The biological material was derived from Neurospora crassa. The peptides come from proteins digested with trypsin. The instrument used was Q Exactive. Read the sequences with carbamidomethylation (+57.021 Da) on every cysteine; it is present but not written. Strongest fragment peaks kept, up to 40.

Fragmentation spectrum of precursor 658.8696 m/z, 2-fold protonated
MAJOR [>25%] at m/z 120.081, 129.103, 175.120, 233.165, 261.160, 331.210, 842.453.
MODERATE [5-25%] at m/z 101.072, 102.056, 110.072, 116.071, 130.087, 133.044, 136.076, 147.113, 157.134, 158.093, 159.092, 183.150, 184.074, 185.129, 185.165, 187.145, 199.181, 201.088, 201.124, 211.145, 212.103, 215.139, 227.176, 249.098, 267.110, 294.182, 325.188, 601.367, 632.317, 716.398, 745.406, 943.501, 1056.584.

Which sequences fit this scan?
FLLTPLWDGVR
Confidence: firm, 99%
Close rivals: n/a

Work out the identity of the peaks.
175.120 y1 | 331.210 y3 | 632.317 y5 | 745.406 y6 | 842.453 y7 | 943.501 y8 | 1056.584 y9 | 261.160 b2 | 158.093 y1-NH3 | 233.165 a2 | 183.150 internal PL-CO | 187.145 internal LT-CO | 199.181 internal LL-CO | 211.145 internal PL | 215.139 internal LT | 227.176 internal LL | 120.081 imm F | 159.092 imm W

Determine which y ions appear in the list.
y1, y3, y5, y6, y7, y8 and y9.